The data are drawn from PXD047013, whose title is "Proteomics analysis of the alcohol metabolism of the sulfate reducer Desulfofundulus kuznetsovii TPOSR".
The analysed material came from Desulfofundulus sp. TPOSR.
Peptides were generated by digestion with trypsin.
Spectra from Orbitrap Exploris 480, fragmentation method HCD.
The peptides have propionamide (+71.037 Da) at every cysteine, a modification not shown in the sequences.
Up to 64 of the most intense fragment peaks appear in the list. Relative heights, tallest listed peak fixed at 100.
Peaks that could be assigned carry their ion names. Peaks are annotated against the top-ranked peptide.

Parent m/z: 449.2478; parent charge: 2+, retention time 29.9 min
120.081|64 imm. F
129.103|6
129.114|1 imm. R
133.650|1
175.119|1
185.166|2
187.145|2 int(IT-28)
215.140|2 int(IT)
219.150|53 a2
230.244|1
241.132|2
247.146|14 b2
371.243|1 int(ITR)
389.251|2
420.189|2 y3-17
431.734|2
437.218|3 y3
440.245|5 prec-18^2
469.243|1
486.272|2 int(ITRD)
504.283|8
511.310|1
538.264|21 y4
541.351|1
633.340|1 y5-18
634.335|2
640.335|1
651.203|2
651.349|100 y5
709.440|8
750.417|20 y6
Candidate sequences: {"FVITRDF": "98%"}
Mods: none; Chemical formula: C43H64N10O11; Monoisotopic mass: 896.4756 Da; Precursor error: +6.1 ppm; Bonds covered: 4 of 6; Protein match: Farnesyl diphosphate synthase (SAMN02745219_02213, A0A1M6I681); Location: 290-296; Measured neutral mass: 896.481 Da